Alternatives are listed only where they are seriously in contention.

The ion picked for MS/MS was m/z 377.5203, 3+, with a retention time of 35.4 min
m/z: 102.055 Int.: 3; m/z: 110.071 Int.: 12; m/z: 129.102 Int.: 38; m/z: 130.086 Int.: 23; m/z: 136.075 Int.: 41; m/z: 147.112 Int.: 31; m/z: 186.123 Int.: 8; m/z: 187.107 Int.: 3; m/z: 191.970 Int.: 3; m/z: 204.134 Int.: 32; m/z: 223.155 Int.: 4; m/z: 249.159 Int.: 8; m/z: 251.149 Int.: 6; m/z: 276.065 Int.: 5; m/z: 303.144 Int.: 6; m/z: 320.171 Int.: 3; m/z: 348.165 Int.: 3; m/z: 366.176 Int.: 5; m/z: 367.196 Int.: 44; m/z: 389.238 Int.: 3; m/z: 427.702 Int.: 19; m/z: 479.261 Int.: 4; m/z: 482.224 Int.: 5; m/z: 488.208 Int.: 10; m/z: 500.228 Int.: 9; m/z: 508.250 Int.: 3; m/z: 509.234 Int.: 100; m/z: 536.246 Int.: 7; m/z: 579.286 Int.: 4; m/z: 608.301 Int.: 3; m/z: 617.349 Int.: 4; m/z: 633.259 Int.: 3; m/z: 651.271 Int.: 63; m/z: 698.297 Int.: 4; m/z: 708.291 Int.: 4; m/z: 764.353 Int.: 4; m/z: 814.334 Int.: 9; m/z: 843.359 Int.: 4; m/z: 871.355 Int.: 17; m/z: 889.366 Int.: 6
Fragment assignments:
ion	m/z
y1	147.112
y2	204.134
y3	367.196
y4	482.224
y6	698.297
y7^2+	427.702
y8^2+	509.234
b6	764.353
y1-H2O	129.102
y1-NH3	130.086
y2-H2O	186.123
y2-NH3	187.107
y8-H2O^2+	500.228
a2	249.159
internal-YR	320.171
internal-RSED	488.208
internal-YRSE	536.246
immonium E	102.055
immonium Y	136.075
Candidate: LYRSEDYGK - 99%
Mods: none
Formula: C50H75N13O17
Mass error: -1.2 ppm
Explained intensity: 70%
From protein: Sortilin (SORT1, Q99523)
Precursor neutral mass: 1129.539 Da

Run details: Taxon: Homo sapiens. Recorded for this sample: material: colorectal tissue, microdissected cells (FFPE); clinical group: normal mucosa. The peptides result from digestion with trypsin. MS2 fragmentation method: HCD.